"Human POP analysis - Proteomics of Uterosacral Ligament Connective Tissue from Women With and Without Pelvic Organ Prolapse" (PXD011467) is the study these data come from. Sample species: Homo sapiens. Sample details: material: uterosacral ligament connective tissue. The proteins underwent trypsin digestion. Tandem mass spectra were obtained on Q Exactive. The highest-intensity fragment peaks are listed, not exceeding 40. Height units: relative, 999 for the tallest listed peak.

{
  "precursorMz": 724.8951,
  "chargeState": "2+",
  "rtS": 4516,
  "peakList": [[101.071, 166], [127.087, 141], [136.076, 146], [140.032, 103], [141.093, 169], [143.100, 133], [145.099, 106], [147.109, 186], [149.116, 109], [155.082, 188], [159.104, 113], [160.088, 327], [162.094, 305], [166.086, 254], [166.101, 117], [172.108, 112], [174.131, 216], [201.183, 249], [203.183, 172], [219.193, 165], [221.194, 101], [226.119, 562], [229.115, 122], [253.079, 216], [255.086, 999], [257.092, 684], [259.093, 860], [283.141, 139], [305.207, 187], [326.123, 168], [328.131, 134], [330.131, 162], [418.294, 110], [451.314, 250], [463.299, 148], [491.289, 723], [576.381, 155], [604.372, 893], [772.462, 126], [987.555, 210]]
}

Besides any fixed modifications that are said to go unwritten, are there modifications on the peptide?
Yes, it bears an iTRAQ 8-plex tag on the N-terminus.

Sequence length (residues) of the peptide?
11 residues long.

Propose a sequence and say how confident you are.
(itraq8)-WLPAGTGPQAF - 0.99

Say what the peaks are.
604.372 [b2], 491.289 [b1], 226.119 [internal PAG], 166.086 [y1], 987.555 [b7], 101.071 [immonium Q], 576.381 [a2], 463.299 [a1], 283.141 [internal GPQ], 772.462 [b4]